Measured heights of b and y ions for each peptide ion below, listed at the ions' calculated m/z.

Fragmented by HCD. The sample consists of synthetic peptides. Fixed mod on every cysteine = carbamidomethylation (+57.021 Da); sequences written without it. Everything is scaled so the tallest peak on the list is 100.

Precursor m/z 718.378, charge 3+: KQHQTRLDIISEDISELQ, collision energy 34
	147.076 [100] = y_1
	257.161 [5] = b_2
	260.160 [33] = y_2
	394.220 [3] = b_3
	504.273 [16] = b_8^2+
	522.278 [3] = b_4
	560.815 [17] = b_9^2+
	589.319 [3] = y_5
	617.357 [26] = b_10^2+
	660.873 [11] = b_11^2+
	725.394 [13] = b_12^2+
	779.427 [2] = b_6
	782.908 [84] = b_13^2+
	839.450 [16] = b_14^2+
	882.966 [14] = b_15^2+
	892.511 [2] = b_7
	947.487 [19] = b_16^2+
	1007.538 [8] = b_8
	1120.622 [6] = b_9
	1233.706 [5] = b_10

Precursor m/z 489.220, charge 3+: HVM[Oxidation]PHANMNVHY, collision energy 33
	182.081 [65] = y_1
	237.135 [34] = b_2
	309.644 [26] = b_5^2+
	319.140 [60] = y_2
	345.163 [8] = b_6^2+
	384.170 [6] = b_3
	402.185 [43] = b_7^2+
	418.208 [11] = y_3
	467.705 [31] = b_8^2+
	493.219 [26] = y_8^2+
	524.726 [100] = b_9^2+
	532.251 [6] = y_4
	541.745 [10] = y_9^2+
	618.282 [10] = b_5
	663.292 [5] = y_5
	689.319 [5] = b_6
	777.335 [19] = y_6
	848.372 [20] = y_7
	985.431 [4] = y_8
	1048.445 [7] = b_9
	1082.484 [5] = y_9

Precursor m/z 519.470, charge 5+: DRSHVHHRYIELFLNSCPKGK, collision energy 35
	147.113 [100] = y_1
	204.134 [32] = y_2
	215.145 [19] = y_4^2+
	226.120 [23] = y_6^3+
	248.617 [6] = b_4^2+
	272.135 [2] = b_2
	295.160 [4] = y_5^2+
	332.229 [14] = y_3
	338.676 [6] = y_6^2+
	342.509 [3] = b_8^3+
	366.680 [7] = b_6^2+
	395.697 [9] = y_7^2+
	396.864 [3] = b_9^3+
	429.282 [77] = y_4
	434.559 [8] = b_10^3+
	452.239 [6] = y_8^2+
	477.573 [57] = b_11^3+
	496.226 [23] = b_4
	513.260 [10] = b_8^2+
	515.267 [95] = b_12^3+
	525.774 [5] = y_9^2+
	564.290 [25] = b_13^3+
	582.316 [4] = y_10^2+
	589.313 [13] = y_5
	601.985 [5] = b_14^3+
	639.999 [7] = b_15^3+
	651.334 [9] = b_10^2+
	676.345 [17] = y_6
	715.855 [48] = b_11^2+
	772.397 [59] = b_12^2+
	790.388 [12] = y_7
	845.932 [46] = b_13^2+
	902.474 [10] = b_14^2+
	903.472 [8] = y_8
	959.495 [6] = b_15^2+

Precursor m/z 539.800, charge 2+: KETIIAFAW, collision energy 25
	205.097 [95] = y_1
	258.145 [2] = b_2
	276.134 [56] = y_2
	328.703 [3] = b_6^2+
	359.193 [2] = b_3
	402.237 [7] = b_7^2+
	423.203 [7] = y_3
	437.755 [3] = b_8^2+
	472.277 [6] = b_4
	494.240 [6] = y_4
	585.361 [18] = b_5
	607.324 [3] = y_5
	656.398 [33] = b_6
	803.466 [59] = b_7
	874.503 [100] = b_8